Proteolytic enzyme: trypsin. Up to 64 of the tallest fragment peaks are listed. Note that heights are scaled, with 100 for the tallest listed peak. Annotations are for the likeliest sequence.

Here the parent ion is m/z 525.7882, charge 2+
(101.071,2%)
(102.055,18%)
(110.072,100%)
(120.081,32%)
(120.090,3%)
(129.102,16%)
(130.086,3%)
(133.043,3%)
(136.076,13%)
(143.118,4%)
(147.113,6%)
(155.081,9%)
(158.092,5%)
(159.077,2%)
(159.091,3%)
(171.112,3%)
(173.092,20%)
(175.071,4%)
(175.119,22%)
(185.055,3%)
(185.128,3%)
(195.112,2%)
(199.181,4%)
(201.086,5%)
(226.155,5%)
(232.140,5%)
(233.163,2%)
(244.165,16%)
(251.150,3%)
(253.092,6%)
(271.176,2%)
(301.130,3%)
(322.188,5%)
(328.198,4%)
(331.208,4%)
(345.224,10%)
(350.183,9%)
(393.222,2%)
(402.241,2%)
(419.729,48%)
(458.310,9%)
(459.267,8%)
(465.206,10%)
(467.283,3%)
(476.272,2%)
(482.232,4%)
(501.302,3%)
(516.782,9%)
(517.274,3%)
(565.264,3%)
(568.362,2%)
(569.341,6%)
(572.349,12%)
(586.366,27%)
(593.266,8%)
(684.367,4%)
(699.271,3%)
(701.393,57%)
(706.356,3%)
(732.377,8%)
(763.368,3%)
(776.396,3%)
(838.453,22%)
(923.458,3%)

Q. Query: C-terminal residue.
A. Arginine, i.e. R.

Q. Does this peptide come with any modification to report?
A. Reportable modification: yes; formylation on the N-terminus.

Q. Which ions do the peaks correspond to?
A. 175.119 is y(1)+ +R, 345.224 is y(3)+ +GL, 458.310 is y(4)+ +L, 586.366 is y(5)+ +Q, 701.393 is y(6)+ +D, 838.453 is y(7)+ +H, 419.729 is y(7)++, 476.272 is y(8)++ +L, 350.183 is b(3)+ +(+27.99)-ALH, 465.206 is b(4)+ +D, 593.266 is b(5)+ +Q, 706.356 is b(6)+ +L, 763.368 is b(7)+ +G, 158.092 is y(1)-NH3+, 271.176 is y(2)-NH3+, 328.198 is y(3)-NH3+, 569.341 is y(5)-NH3+, 684.367 is y(6)-NH3+, 195.112 is b(2)-H2O+, 185.128 is a(2)+, 322.188 is a(3)+, 516.782 is p-H2O++, 517.274 is p-NH3++, 143.118 is internal LG-CO, 171.112 is internal LG, 251.150 is internal LH, 253.092 is internal HD, 101.071 is Imm-Q, 110.072 is Imm-H

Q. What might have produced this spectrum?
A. (+27.99)-ALHDQLGLR - strong, 90%

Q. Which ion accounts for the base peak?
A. The m/z 110.072 peak is Imm-H, meaning the immonium ion of histidine.

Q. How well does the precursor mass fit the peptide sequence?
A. +0.1 ppm, based on a calculated m/z of 525.7882.